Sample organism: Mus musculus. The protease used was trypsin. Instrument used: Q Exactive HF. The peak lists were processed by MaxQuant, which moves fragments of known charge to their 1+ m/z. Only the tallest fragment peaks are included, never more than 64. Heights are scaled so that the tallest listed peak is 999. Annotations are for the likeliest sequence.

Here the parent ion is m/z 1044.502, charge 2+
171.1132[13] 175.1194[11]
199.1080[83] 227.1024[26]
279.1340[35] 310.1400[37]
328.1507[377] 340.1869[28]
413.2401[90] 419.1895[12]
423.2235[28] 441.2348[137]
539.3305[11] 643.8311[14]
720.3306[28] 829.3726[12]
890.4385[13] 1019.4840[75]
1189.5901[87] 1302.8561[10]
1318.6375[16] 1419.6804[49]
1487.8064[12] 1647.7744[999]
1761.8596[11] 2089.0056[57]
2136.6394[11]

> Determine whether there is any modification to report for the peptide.
No, nothing to report.

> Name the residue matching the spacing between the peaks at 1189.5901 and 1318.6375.
The peaks are 129.0474 apart, matching glutamate (E) with residue mass 129.0426.

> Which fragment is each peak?
y15 1647.7744, b3 328.1507, b4 441.2348, a4 413.2401, y11 1189.5901, b2 199.1080, y9 1019.4840, y13 1419.6804, b3-H2O 310.1400, internal PEI 340.1869, b4-H2O 423.2235, y6 720.3306, internal PE 227.1024, y12 1318.6375, y8 890.4385, a2 171.1132, y3 419.1895, y1 175.1194

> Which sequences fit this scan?
TPEIPMTEAVEAVAMVEDR (confidence 99%)

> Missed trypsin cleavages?
No, none.

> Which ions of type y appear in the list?
y1, y3, y6, y8, y9, y11, y12, y13 and y15.